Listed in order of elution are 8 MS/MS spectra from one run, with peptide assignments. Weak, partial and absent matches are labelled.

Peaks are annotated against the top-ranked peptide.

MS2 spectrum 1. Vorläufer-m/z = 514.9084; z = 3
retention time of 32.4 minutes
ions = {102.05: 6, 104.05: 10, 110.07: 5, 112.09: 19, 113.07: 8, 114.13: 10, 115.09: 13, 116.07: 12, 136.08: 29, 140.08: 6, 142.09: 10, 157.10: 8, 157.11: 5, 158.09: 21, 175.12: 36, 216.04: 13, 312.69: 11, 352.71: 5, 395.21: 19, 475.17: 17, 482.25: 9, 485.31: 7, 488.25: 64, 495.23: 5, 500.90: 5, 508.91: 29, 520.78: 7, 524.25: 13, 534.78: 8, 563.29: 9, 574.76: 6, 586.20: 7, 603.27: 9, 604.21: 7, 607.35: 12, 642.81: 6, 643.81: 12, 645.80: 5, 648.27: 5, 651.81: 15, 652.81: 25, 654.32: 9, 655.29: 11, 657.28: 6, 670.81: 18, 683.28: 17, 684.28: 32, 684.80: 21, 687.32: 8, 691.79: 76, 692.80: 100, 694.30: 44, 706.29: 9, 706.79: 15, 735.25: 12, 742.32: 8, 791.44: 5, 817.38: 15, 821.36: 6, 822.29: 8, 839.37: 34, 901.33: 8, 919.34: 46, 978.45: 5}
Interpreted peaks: y1 +R 175.12; y3 +GY[Phospho] 475.17; y4 +E 604.21; y5 +M 735.25; y6 +S 822.29; y7 +P 919.34; b2^2+ +[TMTpro]-YR 312.69; b6^2+ 534.78; b7^2+ +G 563.29; b8^2+ +Y[Phospho] 684.80; y1-H2O 157.11; y1-NH3 158.09; y4-H2O 586.20; y7-H2O 901.33; b2-NH3 607.35; b3-NH3^2+ 352.71; b4-NH3 791.44; parent-H3PO4^3+ 482.25; parent-H2O^3+ 508.91; immonium E 102.05; immonium M 104.05; immonium R-NH3 112.09; immonium Y 136.08; immonium Y(ph) 216.04
Top hit: [TMTpro]-YRPSMEGY[Phospho]R (confidence 99%)
Modifications: a TMTpro tag on the N-terminus and phosphorylation on Y8; Calculated mass: 1541.7023 Da; Matched intensity: 34%; Protein's organism: Homo sapiens

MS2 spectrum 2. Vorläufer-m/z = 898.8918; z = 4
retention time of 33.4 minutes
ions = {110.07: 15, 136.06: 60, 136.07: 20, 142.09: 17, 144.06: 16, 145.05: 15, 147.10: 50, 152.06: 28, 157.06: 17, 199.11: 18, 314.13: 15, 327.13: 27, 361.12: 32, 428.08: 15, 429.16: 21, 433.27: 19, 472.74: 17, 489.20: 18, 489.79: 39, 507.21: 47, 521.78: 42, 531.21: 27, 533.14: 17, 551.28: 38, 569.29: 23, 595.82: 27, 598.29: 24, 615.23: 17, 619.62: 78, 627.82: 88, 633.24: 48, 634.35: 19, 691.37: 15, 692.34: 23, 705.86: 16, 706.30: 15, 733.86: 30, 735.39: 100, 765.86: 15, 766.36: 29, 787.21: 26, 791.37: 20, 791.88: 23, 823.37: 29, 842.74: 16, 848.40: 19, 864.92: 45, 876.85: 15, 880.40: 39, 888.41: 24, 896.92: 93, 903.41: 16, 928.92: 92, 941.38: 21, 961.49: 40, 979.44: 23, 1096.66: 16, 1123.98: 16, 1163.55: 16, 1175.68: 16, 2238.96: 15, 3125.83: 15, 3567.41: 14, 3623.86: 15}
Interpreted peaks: y7^2+ 521.78; y9^2+ +PD 627.82; y10^2+ +E 692.34; y11^2+ +M[Oxidation] 765.86; y12^2+ +D 823.37; y13^2+ +N 880.40; y14^2+ +P 928.92; y14^3+ 619.62; y15^2+ +T 979.44; b1 +[TMTpro]-Q 433.27; b3 +NS 634.35; b4 +T 735.39; b6 +PE 961.49; b8 +SD 1163.55; y7-CH4SO^2+ 489.79; y9-CH4SO^2+ 595.82; y11-CH4SO^2+ 733.86; y12-CH4SO^2+ 791.37; y13-CH4SO^2+ 848.40; y14-CH4SO^2+ 896.92; int PES 314.13; int PND 327.13; int PESD 429.16; int PESDY[Phospho]D 787.21; immonium Y 136.07; y12-CH4SO^2+ isotope 791.88
Top hit: [TMTpro]-QNSTPESDY[Phospho]DNTPNDM[Oxidation]EPDGM[Oxidation]GSSRK[TMTpro] (confidence 98%)
Modifications: a TMTpro tag on the N-terminus, phosphorylation on Y9, oxidation on M16, oxidation on M21 and a TMTpro tag on K26; Calculated mass: 3591.5264 Da; Matched intensity: 53%; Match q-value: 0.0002; Protein's organism: Homo sapiens

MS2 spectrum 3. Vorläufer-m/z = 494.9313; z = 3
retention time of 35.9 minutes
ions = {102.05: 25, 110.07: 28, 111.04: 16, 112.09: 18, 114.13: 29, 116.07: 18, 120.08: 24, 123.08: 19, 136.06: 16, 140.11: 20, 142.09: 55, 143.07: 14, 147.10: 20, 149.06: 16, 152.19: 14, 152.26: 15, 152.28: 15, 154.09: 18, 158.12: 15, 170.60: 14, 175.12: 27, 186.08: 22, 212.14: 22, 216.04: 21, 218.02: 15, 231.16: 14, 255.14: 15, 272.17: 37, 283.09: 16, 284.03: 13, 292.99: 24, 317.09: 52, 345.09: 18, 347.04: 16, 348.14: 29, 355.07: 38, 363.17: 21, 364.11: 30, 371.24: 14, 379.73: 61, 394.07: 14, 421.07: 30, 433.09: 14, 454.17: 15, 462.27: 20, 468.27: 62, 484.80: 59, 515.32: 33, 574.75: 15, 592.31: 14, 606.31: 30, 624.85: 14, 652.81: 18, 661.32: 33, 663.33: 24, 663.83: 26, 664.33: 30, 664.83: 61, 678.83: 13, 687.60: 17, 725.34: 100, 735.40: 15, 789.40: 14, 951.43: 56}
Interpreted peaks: y1 +R 175.12; y2 +P 272.17; y5 +PLY[Phospho] 725.34; y5^2+ 363.17; y7 +PE 951.43; b1^2+ +[TMTpro]-R 231.16; b4^2+ +APE 379.73; b6^2+ +PL 484.80; b7^2+ +Y[Phospho] 606.31; y2-NH3 255.14; b2-NH3 515.32; parent-H3PO4^3+ 462.27; int PLY[Phospho] 454.17; immonium E 102.05; immonium R-NH3 112.09; immonium Y(ph) 216.04
Top hit: [TMTpro]-RAPEPLY[Phospho]PR (confidence 99%)
Modifications: a TMTpro tag on the N-terminus and phosphorylation on Y7; Calculated mass: 1481.7717 Da; Matched intensity: 34%; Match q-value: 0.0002; Protein's organism: Homo sapiens

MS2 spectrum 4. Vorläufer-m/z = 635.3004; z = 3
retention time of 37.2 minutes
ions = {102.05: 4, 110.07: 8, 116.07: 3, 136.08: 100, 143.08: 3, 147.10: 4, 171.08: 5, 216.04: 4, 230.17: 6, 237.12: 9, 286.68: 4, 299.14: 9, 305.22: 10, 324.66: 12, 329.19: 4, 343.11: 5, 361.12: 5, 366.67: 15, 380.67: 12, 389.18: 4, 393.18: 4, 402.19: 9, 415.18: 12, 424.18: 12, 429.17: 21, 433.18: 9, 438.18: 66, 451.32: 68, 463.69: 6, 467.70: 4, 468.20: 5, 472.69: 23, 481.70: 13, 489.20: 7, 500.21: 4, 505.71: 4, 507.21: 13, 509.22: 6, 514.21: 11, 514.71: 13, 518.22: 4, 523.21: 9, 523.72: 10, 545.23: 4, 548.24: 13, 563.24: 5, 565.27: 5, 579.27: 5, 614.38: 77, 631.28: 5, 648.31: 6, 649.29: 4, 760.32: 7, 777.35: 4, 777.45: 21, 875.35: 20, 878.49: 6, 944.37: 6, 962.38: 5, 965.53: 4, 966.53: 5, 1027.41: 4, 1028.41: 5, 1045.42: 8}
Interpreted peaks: y1 +K[TMTpro] 451.32; b4 433.18; b9 962.38; b9-H2O 944.37; immonium E 102.05; cleaved tag 305.22
Top hit: [Acetyl]-MSTADALDDENTFK[TMTpro] (confidence 60%)

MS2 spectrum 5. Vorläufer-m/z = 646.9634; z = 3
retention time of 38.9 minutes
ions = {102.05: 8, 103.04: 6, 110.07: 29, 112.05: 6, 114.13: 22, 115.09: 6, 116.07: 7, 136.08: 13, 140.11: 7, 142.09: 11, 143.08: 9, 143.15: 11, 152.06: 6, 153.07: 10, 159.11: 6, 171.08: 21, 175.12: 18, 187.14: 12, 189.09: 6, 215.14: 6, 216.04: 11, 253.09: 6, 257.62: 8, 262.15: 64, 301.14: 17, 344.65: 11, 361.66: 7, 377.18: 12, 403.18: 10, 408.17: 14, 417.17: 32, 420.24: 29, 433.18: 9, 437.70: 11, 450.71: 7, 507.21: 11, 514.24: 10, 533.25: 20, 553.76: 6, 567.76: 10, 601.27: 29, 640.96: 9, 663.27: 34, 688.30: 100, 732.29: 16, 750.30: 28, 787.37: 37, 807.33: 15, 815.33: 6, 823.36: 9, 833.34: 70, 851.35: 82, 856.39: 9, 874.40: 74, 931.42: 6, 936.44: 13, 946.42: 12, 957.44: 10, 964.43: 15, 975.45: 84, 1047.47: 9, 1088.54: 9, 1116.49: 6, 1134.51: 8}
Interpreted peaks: y1 +R 175.12; y2 +S 262.15; y3 +D 377.18; y4 +H 514.24; y4^2+ 257.62; y5 +S 601.27; y5^2+ 301.14; y6 +S 688.30; y6^2+ 344.65; y7 +V 787.37; y8 +S 874.40; y8^2+ 437.70; y9 +T 975.45; y10 +L 1088.54; b1 +[TMTpro]-D 420.24; b2 +Y[Phospho] 663.27; b3 +S 750.30; b4 +T 851.35; b5 +L 964.43; y8-H2O 856.39; y9-H2O 957.44; b3-H2O 732.29; b4-H2O 833.34; b5-H2O 946.42; b6-H2O 1047.47; b7-H2O 1134.51; a4 823.36; a5 936.44; parent-H2O^3+ 640.96; int ST-H2O 171.08; int TL-CO 187.14; int ST 189.09; int TL 215.14; int HD 253.09; immonium H 110.07; immonium Y 136.08; immonium Y(ph) 216.04
Top hit: [TMTpro]-DY[Phospho]STLTSVSSHDSR (confidence 99%)
Modifications: a TMTpro tag on the N-terminus and phosphorylation on Y2; Calculated mass: 1937.8693 Da; Matched intensity: 77%; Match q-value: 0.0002; Protein's organism: Homo sapiens

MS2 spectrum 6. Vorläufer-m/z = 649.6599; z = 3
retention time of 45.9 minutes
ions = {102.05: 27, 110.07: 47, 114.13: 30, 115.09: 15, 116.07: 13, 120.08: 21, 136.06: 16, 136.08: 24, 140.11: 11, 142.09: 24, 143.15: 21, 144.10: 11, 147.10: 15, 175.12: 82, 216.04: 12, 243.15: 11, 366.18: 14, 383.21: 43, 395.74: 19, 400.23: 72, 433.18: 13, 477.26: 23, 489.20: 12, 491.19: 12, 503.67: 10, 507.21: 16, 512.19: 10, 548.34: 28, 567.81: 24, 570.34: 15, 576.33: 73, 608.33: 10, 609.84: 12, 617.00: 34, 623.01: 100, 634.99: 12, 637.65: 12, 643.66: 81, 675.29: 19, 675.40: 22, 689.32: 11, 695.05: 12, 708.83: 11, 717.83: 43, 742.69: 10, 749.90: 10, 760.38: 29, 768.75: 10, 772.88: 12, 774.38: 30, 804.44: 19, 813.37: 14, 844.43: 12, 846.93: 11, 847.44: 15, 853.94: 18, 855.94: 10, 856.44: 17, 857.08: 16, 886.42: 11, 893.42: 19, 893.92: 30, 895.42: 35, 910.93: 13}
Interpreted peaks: y1 +R 175.12; y3 +PQ 400.23; y5 +GI 570.34; y6 +Y[Phospho] 813.37; b4^2+ 395.74; b7^2+ +ETN 567.81; b8^2+ +Y[Phospho] 689.32; b9^2+ +G 717.83; b10^2+ +I 774.38; y3-NH3 383.21; b9-H2O^2+ 708.83; parent-H3PO4^3+ 617.00; parent-H2O^3+ 643.66; immonium E 102.05; immonium Y 136.08; immonium Y(ph) 216.04
Top hit: [TMTpro]-LTRDETNY[Phospho]GIPQR (confidence 99%)
Modifications: a TMTpro tag on the N-terminus and phosphorylation on Y8; Calculated mass: 1945.9583 Da; Matched intensity: 37%; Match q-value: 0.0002; Protein's organism: Homo sapiens

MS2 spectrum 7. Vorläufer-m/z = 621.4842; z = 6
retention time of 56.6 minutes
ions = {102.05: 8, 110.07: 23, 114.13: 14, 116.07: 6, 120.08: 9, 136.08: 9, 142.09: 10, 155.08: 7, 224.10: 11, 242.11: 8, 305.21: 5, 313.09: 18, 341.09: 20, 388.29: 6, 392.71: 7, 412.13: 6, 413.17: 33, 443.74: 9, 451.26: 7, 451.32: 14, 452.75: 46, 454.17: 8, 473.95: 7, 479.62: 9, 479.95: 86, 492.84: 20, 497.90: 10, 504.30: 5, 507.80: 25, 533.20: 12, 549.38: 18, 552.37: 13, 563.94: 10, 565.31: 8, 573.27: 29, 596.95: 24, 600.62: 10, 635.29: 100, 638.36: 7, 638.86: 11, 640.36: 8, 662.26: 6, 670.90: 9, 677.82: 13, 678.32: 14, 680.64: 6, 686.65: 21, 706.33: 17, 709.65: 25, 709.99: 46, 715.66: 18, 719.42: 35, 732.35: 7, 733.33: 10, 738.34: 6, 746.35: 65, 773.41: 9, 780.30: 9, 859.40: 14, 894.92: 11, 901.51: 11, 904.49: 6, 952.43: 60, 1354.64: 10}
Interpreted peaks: y1 +K[TMTpro] 451.32; y2 +T 552.37; y3^2+ +K[TMTpro] 492.84; y4^2+ +L 549.38; y5^2+ +Y[Phospho] 670.90; y6^2+ +P 719.42; y6^3+ 479.95; b3^2+ +[TMTpro]-YC[Carbamidomethyl]R 392.71; b8 1354.64; b8^2+ 677.82; b9^2+ +H 746.35; b9^3+ 497.90; b11^2+ +PE 859.40; b11^3+ 573.27; b12^2+ +A 894.92; b12^3+ 596.95; b13^2+ +D 952.43; b13^3+ 635.29; b15^3+ +PG 686.65; b16^3+ +S 715.66; int PG 155.08; int PGS-H2O 224.10; int PGS 242.11; int PY[Phospho]-CO 313.09; int PY[Phospho] 341.09; int APY[Phospho] 412.13; int PEAD 413.17; int PY[Phospho]L 454.17; immonium E 102.05; immonium H 110.07; immonium Y 136.08; cleaved tag 305.21; b8^2+ isotope 678.32
Top hit: [TMTpro]-YC[Carbamidomethyl]RPESQEHPEADPGSAAPY[Phospho]LK[TMTpro]TK[TMTpro] (confidence 98%)
Modifications: a TMTpro tag on the N-terminus, carbamidomethylation on C2, phosphorylation on Y20, a TMTpro tag on K22 and a TMTpro tag on K24; Calculated mass: 3722.8585 Da; Matched intensity: 67%; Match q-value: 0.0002; Protein's organism: Homo sapiens

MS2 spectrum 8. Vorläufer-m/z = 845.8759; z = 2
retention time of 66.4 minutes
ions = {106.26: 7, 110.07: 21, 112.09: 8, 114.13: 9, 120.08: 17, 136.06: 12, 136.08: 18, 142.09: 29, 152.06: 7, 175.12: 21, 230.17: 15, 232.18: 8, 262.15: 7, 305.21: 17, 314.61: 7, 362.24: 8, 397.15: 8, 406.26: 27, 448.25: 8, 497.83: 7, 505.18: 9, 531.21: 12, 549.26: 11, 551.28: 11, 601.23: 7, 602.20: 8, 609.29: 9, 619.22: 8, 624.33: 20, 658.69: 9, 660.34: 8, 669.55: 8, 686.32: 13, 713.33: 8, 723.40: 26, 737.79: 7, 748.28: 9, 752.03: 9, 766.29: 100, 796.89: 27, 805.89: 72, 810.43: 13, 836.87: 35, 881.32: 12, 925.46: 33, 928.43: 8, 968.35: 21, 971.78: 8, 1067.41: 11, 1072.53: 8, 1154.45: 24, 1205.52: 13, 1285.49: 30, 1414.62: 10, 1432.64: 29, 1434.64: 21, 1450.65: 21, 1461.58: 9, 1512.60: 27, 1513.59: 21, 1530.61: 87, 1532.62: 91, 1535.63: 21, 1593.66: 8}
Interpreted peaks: y1 +R 175.12; y2 +S 262.15; y3 +Y[Phospho] 505.18; y4 +N 619.22; y5 +F 766.29; y6 +D 881.32; y7 +S 968.35; y8 +V 1067.41; y9 +S 1154.45; y10 +M 1285.49; b1 +[TMTpro]-T 406.26; b3 +MS 624.33; b4 +V 723.40; b5 +S 810.43; b6 +D 925.46; b7 +F 1072.53; y4-NH3 602.20; y5-H2O 748.28; parent-H3PO4^2+ 796.89; parent-H2O^2+ 836.87; immonium R-NH3 112.09; immonium F 120.08; immonium Y 136.08; cleaved tag 305.21
Top hit: [TMTpro]-TMSVSDFNY[Phospho]SR (confidence 99%)
Modifications: a TMTpro tag on the N-terminus and phosphorylation on Y9; Calculated mass: 1689.7394 Da; Matched intensity: 42%; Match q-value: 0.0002; Protein's organism: Homo sapiens

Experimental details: Sample origin: Homo sapiens. Conditions of this sample: material: pancreatic cancer cells. The protein sample was treated with trypsin for digestion. Instrument and fragmentation method: Orbitrap Exploris 480, HCD.